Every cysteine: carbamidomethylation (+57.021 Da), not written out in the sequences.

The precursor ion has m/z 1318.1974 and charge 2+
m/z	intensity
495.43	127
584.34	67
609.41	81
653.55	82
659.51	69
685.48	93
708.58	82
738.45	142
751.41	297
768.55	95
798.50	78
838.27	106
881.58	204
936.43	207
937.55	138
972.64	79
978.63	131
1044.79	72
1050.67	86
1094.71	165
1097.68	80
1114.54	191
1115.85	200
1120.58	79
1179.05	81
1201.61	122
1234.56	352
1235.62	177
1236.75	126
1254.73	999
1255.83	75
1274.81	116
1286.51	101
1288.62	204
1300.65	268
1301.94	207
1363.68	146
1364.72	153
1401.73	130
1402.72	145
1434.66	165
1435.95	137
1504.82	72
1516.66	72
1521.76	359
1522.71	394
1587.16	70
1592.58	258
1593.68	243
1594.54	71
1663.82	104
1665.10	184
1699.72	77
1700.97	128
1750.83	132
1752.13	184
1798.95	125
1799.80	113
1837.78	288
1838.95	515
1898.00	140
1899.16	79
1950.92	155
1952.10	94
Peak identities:
y_5	609.41
y_6	738.45
y_8	936.43
y_10	1120.58
y_12	1234.56
y_13	1363.68
y_14	1434.66
y_15	1521.76
y_16	1592.58
y_17	1663.82
y_18	1750.83
y_19	1837.78
y_20	1950.92
b_7	685.48
b_8	798.50
b_10	972.64
b_12	1114.54
b_13	1201.61
b_15	1401.73
b_19	1699.72
b_20	1798.95
b_21	1898.00
y_15-NH3	1504.82
b_5-H2O	495.43
b_12-NH3	1097.68
y_8 13C	937.55
y_12 13C	1235.62
y_13 13C	1364.72
y_15 13C	1522.71
y_16 13C	1593.68
b_20 13C	1799.80
b_21 13C	1899.16
y_20 13C	1952.10
Best candidate: KLAISTALSSAASAEGGAIVVEEFGEK
ID confidence: confident, 99%
Modifications: none
Chemical formula: C115H191N29O41
Calculated mass: 2634.3752 Da
Matched intensity: 49%
Cleavages seen: 14 of 26
Stretches of unproven order: K1-A7, A18-I19, E23-K27

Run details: The sample was taken from Arabidopsis thaliana. Sample conditions: material: plasma membrane fraction, GFP-trap co-immunoprecipitate. Cleavage enzyme: trypsin. Instrument used: LTQ Orbitrap Elite. Fragmentation used: CID. Fragments were measured at unit resolution, so match them within 0.5 m/z.